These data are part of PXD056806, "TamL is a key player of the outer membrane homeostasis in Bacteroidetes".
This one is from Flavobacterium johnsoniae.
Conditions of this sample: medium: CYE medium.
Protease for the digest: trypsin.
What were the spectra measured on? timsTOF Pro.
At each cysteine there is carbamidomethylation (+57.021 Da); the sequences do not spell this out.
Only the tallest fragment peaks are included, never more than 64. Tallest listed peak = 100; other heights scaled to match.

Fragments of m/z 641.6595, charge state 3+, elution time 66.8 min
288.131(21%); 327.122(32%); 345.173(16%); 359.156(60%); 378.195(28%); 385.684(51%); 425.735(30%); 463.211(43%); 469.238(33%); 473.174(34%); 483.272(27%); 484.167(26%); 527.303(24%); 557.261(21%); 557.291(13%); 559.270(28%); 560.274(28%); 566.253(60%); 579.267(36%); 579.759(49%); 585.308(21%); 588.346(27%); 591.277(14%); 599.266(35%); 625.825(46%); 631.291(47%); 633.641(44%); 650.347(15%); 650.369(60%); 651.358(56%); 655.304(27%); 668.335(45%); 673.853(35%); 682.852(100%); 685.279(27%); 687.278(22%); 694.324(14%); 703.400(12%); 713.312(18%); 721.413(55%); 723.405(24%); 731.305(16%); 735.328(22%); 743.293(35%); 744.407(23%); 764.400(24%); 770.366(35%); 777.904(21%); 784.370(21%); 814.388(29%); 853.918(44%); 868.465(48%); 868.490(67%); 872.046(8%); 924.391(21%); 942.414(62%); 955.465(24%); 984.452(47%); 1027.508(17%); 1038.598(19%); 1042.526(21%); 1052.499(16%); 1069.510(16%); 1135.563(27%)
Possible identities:
1. TVAATDPNDGIFATISTTK [0.90]
Modified residues: none
Calculated monoisotopic mass: 1921.9633 Da
Cleavages seen: 7 of 18
Observed mass: 1921.957 Da
Order not shown by the fragments: T1-D6, P7-N8, T14-K19
Fragment annotation: 359.156 int. AATD | 425.735 y8-18^2 | 559.270 b6 | 625.825 y12-17^2 | 650.369 y6 | 673.853 y13-18^2 | 682.852 y13^2 | 703.400 y7-18 | 721.413 y7 | 770.366 b8 | 868.490 y8 | 924.391 b10-18 | 942.414 b10 | 1038.598 y10